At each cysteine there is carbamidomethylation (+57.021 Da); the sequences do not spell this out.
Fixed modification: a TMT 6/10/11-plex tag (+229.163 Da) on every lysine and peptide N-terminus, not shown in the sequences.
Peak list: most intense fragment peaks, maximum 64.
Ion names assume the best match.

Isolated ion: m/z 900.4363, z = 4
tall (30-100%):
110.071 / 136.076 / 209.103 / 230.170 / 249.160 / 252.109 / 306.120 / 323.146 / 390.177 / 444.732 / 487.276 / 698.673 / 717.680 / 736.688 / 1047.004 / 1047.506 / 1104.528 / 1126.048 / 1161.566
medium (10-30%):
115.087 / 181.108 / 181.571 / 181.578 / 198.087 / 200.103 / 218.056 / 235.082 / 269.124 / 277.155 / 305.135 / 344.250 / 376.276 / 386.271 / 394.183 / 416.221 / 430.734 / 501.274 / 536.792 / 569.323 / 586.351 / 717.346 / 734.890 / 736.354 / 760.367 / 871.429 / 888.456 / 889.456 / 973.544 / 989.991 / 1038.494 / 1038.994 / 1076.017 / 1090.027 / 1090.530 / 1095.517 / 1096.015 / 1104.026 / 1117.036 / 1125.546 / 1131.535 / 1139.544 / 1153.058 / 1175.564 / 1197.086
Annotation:
390.177	y3 +HAY
386.271	b1 +R
586.351	b3 +AE
416.221	b5++ +MN
888.456	b6 +G
444.732	b6++
501.274	b7++ +L
536.792	b8++ +A
1047.004	b18++
717.346	b19+++ +G
1104.026	b20++ +G
736.354	b20+++
1139.544	b21++ +A
1161.566	y10-H2O
569.323	b3-NH3
871.429	b6-NH3
1038.494	b18-NH3++
1095.517	b20-NH3++
200.103	int(GAA)
323.146	int(ANH)
394.183	int(ANHA)
110.071	immonium H
136.076	immonium Y
230.170	whole tag
717.680	b19+++ isotope
736.688	b20+++ isotope
1038.994	b18-NH3++ isotope
1047.506	b18++ isotope
1096.015	b20-NH3++ isotope
1104.528	b20++ isotope
Rank 1: RAEMNGLAAQGRYEGSGDGGAAAQSLYIANHAY, probability 90%
Molecular formula: C150[13C]4H237N46[15N]O51S
Theoretical neutral mass: 3597.7222 Da
Precursor error: -1.7 ppm
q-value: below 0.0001
Protein match: Fructose-bisphosphate aldolase C (Aldoc, P05063)
Neutral mass: 3597.716 Da
Order not fixed by the main ion series: A2-E3, M4-N5, A9-D18, A22-N30, H31-Y33

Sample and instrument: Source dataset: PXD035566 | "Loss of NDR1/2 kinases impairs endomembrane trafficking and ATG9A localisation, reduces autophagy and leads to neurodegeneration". Sampled organism(s): Mus musculus. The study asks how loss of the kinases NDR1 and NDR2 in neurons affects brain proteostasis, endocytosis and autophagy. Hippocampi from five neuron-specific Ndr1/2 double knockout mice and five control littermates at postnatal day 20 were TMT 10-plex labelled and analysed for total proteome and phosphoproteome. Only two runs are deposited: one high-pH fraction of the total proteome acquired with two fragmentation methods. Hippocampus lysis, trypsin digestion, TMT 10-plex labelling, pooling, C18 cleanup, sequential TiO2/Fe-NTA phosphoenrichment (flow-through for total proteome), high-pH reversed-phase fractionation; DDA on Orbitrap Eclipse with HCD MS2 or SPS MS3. Conditions of this sample: strain: C57BL/6J background; material: hippocampus; time: postnatal day 20; extract: total proteome (phospho-enrichment flow-through), high-pH reversed-phase fraction; tmt mix: 5 control and 5 Ndr1/2 double knockout hippocampi; fraction: high-pH fraction 4. Proteolysis: trypsin. Instrument: Orbitrap Eclipse; fragmentation: HCD.